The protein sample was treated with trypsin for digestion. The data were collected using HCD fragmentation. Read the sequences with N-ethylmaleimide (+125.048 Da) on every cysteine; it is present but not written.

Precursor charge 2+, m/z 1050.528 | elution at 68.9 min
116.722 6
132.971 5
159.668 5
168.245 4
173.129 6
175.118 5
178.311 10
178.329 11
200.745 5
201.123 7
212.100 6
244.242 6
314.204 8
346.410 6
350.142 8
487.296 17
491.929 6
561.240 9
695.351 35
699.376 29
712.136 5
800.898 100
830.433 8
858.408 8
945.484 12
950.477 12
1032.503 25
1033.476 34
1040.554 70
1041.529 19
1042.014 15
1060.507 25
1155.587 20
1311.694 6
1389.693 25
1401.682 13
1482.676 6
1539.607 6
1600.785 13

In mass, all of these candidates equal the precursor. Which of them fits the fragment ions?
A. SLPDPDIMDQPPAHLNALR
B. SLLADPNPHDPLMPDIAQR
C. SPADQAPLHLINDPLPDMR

B, namely SLLADPNPHDPLMPDIAQR. b and y ions that find a matching peak: 3 for A, 16 for B and 1 for C.

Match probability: 0.99
What each peak is:
- y14 2+, 800.898
- y9, 1040.554
- y12 2+, 695.351
- y6, 699.376
- b10, 1060.507
- a10, 1032.503
- y12, 1389.693
- y10, 1155.587
- prec-H2O 2+, 1041.529
- y4, 487.296
- prec-NH3 2+, 1042.014
- y14, 1600.785
- b13, 1401.682
- b9, 945.484
- y17 2+, 950.477
- int(PNPHD), 561.240
- y15 2+, 858.408
- b3, 314.204
- b2, 201.123
- a2, 173.129
- y1, 175.118